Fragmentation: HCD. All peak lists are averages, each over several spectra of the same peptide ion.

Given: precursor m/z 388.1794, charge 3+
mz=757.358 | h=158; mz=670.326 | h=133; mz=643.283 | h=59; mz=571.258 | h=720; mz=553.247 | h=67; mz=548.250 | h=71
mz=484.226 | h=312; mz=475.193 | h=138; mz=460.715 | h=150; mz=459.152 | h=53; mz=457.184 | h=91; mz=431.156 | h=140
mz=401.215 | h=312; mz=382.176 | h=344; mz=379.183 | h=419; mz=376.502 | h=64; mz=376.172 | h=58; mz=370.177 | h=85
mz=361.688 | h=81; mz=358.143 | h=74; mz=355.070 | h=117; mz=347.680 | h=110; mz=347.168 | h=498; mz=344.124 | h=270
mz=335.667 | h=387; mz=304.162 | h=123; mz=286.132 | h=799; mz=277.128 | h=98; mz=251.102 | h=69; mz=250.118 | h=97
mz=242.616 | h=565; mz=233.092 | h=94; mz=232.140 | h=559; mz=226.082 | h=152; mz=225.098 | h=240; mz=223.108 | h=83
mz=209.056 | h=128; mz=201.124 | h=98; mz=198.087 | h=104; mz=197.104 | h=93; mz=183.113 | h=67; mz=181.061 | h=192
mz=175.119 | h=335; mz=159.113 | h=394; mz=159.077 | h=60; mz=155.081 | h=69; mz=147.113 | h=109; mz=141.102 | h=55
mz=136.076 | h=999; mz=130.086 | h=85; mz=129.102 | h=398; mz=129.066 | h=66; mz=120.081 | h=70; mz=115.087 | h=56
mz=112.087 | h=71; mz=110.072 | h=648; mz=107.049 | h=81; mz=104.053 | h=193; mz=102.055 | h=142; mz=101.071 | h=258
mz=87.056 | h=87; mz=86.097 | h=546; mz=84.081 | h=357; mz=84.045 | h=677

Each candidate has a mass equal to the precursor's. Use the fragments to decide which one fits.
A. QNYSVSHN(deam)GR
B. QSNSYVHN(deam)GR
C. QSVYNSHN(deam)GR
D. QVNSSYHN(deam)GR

Best fit: A
The number of matched b and y ions is 12 for A, 5 for B, 7 for C and 5 for D.

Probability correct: 0.99
Peak assignments:
m/z 136.076: immonium Y
m/z 286.132: y5(2+)
m/z 571.258: y5
m/z 84.045: immonium Q-17
m/z 110.072: immonium H
m/z 242.616: y4(2+)
m/z 232.140: y2
m/z 347.168: y3
m/z 379.183: y7(2+)
m/z 335.667: y6(2+)
m/z 382.176: parent-18(3+)
m/z 175.119: y1
m/z 484.226: y4
m/z 101.071: a1
m/z 225.098: b2-18
m/z 757.358: y7
m/z 226.082: b2-17
m/z 460.715: y8(2+)
m/z 475.193: b4-18
m/z 670.326: y6
m/z 277.128: y5-18(2+)
m/z 233.092: internal-YS-18
m/z 87.056: immonium N
m/z 370.177: y7-18(2+)
m/z 223.108: internal-YS-28
m/z 112.087: immonium R-17
m/z 251.102: internal-YS
m/z 553.247: y5-18